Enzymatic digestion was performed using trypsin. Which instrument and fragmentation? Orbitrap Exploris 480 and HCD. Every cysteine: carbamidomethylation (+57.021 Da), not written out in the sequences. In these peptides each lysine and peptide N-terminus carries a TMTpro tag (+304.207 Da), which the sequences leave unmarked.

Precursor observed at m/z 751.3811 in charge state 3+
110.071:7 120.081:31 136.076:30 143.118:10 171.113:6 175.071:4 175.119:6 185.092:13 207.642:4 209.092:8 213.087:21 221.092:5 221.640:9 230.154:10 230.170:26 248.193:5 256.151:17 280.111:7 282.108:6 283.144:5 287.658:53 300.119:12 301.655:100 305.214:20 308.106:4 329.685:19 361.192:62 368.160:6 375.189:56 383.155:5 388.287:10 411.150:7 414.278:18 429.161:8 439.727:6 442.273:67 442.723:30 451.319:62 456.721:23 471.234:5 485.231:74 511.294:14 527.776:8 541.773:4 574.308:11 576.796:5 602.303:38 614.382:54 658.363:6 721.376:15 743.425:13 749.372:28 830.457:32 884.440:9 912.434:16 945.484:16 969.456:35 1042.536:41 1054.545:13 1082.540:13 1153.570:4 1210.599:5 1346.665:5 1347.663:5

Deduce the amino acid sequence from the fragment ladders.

Neutral mass 2251.121 Da (precursor m/z 751.3811, 3+).

Reading from the C-terminal end, the y series starts at water plus a proton (19.018):
y1 451.319: +432.301 = K(+304.21)
y2 614.382: +163.063 = Y
y3 743.425: +129.043 = E
y4 830.457: +87.032 = S
y5 945.484: +115.027 = D
y6 1042.536: +97.052 = P
Whole peptide (MH+) minus the last y ion: 1209.59 = a gap of unknown composition

From a start of one proton (1.007), the b ions read from the N-terminal end:
b1 442.273: +441.266 = H with the terminal +304.21
b2 602.303: +160.030 = C(+57.02)
b3 749.372: +147.069 = F
b4 912.434: +163.062 = Y
b5 969.456: +57.022 = G
b6 1082.540: +113.084 = L/I
b7 1210.599: +128.059 = Q

Peptide matched to the spectrum: HCFYGLQPDSEYK, computed mass 2251.123 Da. The masses do not tell L from I, so that choice is not read from the ladders.

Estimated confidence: 99%
Fragment assignments: [(451.319, "y1"), (614.382, "y2"), (743.425, "y3"), (830.457, "y4"), (945.484, "y5"), (1042.536, "y6"), (442.273, "b1"), (221.640, "b1²⁺"), (602.303, "b2"), (301.655, "b2²⁺"), (749.372, "b3"), (375.189, "b3²⁺"), (912.434, "b4"), (456.721, "b4²⁺"), (969.456, "b5"), (485.231, "b5²⁺"), (1082.540, "b6"), (541.773, "b6²⁺"), (1210.599, "b7"), (1153.570, "y7-NH3"), (576.796, "y7-H2O²⁺"), (414.278, "a1"), (574.308, "a2"), (721.376, "a3"), (884.440, "a4"), (1054.545, "a6"), (143.118, "int. GL-CO"), (171.113, "int. GL"), (185.092, "int. PD-CO"), (213.087, "int. PD"), (221.092, "int. YG"), (280.111, "int. CF-CO"), (282.108, "int. PDS-H2O"), (300.119, "int. PDS"), (308.106, "int. CF"), (368.160, "int. FYG"), (429.161, "int. PDSE"), (110.071, "imm(H)"), (120.081, "imm(F)"), (136.076, "imm(Y)"), (305.214, "tag ion")]